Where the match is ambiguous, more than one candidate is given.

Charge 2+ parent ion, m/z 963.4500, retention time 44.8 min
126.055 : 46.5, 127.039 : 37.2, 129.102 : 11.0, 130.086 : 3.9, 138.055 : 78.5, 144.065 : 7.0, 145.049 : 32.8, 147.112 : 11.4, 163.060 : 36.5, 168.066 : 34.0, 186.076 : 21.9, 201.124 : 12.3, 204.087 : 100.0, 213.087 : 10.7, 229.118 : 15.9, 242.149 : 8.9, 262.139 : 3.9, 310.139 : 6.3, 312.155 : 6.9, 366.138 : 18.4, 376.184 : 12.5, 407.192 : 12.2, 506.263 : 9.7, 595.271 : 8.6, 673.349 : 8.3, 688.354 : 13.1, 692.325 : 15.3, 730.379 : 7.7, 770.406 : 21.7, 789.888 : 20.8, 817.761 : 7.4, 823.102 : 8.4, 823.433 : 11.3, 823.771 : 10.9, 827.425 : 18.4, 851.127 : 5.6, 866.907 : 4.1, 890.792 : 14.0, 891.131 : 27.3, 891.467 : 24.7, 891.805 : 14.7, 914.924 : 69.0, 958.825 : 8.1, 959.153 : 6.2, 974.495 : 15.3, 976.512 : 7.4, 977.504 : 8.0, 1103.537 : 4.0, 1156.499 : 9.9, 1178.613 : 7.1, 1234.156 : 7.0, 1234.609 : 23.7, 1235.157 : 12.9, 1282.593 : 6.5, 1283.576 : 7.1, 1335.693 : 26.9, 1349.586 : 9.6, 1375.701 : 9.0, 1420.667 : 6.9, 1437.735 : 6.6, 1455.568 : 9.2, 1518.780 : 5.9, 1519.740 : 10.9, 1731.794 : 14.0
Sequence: PPPDVADMEFGPPTVNDK 99%
Modifications: none
Molecular formula: C85H128N20O29S
Calculated monoisotopic mass: 1924.8877 Da
Error: -1.2 ppm
Protein: Multiple inositol polyphosphate phosphatase 1 (MINPP1, Q9UNW1)
Protein positions: 207-224
Protein's organism: Homo sapiens
What each peak is: 129.10 = y1-H2O, 130.09 = y1-NH3, 147.11 = y1, 262.14 = y2, 310.14 = internal-PPD, 312.16 = internal-PDV, 376.18 = y3, 407.19 = b4, 506.26 = b5, 595.27 = internal-PPDVAD, 673.35 = y6, 692.33 = b7, 770.41 = y7, 827.43 = y8, 914.92 = y17++, 974.50 = y9, 1103.54 = y10, 1156.50 = b11, 1731.79 = y16

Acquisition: Sample origin: Homo sapiens. Fragmentation used: HCD.